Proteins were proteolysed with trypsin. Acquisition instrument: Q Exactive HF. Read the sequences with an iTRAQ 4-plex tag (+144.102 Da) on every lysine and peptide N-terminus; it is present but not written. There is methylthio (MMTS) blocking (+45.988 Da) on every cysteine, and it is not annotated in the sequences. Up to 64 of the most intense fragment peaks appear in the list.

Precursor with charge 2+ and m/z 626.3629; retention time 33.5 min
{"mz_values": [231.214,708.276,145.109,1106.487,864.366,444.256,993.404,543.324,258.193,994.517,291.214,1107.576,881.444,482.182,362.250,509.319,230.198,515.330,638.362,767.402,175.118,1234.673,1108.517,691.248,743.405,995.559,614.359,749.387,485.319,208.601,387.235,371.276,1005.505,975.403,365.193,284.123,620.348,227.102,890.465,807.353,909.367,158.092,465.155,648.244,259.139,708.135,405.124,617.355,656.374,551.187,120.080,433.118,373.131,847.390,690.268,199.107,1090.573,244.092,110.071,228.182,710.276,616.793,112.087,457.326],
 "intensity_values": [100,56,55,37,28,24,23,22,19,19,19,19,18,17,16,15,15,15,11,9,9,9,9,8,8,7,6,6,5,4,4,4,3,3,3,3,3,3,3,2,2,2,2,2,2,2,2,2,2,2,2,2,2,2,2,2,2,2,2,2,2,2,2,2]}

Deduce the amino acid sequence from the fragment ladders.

With m/z 626.3629 and charge 2+, the precursor has a neutral mass of 1250.711 Da.

y ladder, starting at 19.018 for water plus a proton, read from the C-terminus:
y1 291.214: +272.196 = K(+144.10)
y2 362.250: +71.036 = A
y3 509.319: +147.069 = F
y4 638.362: +129.043 = E
y5 767.402: +129.040 = E
y6 881.444: +114.042 = N
y7 994.517: +113.073 = L/I
MH+ - last y ion: 257.20 = L/I with the terminal +144.10

b ions in order from the N-terminus, measured from a proton (1.007):
b1 258.193: +257.186 = L/I with the terminal +144.10
b2 371.276: +113.083 = L/I
b3 485.319: +114.043 = N
b4 614.359: +129.040 = E
b5 743.405: +129.046 = E
b6 890.465: +147.060 = F
Mass difference, last b ion to MH+ minus H2O: 343.24 = possibly A + K(+144.10) (order not shown)

The matched sequence, ILNEEFAK, has a theoretical mass of 1250.711 Da. These steps cannot tell L from I.

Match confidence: almost certain
Assigned peaks:
whole tag: 145.109
b1: 258.193
y7: 994.517
y1: 291.214
y6: 881.444
y2: 362.250
y3: 509.319
a1: 230.198
y4: 638.362
y5: 767.402
b5: 743.405
b4: 614.359
y5-H2O: 749.387
b3: 485.319
b2: 371.276
y4-H2O: 620.348
b6: 890.465
parent-H2O 2+: 617.355
immonium F: 120.080
int(NEE): 373.131
a3: 457.326
Another precursor seems to contribute: LEGVPEGCTR (2+), giving y1 175.118, b2 387.235, b3 444.256, y4 482.182, b4 543.324, y6 708.276, y8 864.366, y9 993.404